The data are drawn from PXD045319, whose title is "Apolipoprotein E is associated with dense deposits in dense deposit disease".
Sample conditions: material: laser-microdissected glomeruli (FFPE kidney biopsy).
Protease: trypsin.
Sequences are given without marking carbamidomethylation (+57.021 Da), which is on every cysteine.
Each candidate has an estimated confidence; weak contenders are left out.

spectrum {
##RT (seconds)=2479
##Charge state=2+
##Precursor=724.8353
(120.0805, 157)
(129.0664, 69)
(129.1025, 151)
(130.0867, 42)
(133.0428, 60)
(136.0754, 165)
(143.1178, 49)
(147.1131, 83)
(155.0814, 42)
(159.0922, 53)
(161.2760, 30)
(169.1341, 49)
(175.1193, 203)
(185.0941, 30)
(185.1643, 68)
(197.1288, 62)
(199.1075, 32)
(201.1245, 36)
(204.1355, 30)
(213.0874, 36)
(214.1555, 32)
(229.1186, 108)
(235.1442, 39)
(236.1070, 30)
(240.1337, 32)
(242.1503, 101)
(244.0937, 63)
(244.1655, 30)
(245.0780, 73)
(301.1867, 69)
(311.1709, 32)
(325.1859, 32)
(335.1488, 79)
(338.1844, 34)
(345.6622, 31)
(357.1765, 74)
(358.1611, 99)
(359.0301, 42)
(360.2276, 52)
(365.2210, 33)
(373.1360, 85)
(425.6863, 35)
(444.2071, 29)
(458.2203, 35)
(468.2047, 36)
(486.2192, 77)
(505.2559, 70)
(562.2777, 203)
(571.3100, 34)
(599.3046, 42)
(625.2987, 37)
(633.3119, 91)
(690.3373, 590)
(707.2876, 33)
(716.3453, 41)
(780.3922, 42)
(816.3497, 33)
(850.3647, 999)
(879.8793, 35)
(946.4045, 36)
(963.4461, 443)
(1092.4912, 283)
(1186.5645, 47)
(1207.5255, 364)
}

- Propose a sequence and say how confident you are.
  GALDQ(+0.98)LCGAGGLCR
Estimated confidence: near certain
Next best: n/a

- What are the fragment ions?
  129.0664 [b2]; 133.0428 [immonium C(cam)]; 175.1193 [y1]; 201.1245 [int. LD-CO]; 214.1555 [a3]; 229.1186 [int. LD]; 242.1503 [b3]; 245.0780 [int. DQ(+0.98)]; 335.1488 [y2]; 357.1765 [b4]; 358.1611 [int. LDQ(+0.98)]; 425.6863 [y8 2+]; 468.2047 [b5-H2O]; 486.2192 [b5]; 505.2559 [y4]; 562.2777 [y5]; 571.3100 [a6]; 599.3046 [b6]; 633.3119 [y6]; 690.3373 [y7]; 816.3497 [b8]; 850.3647 [y8]; 963.4461 [y9]; 1092.4912 [y10]; 1207.5255 [y11]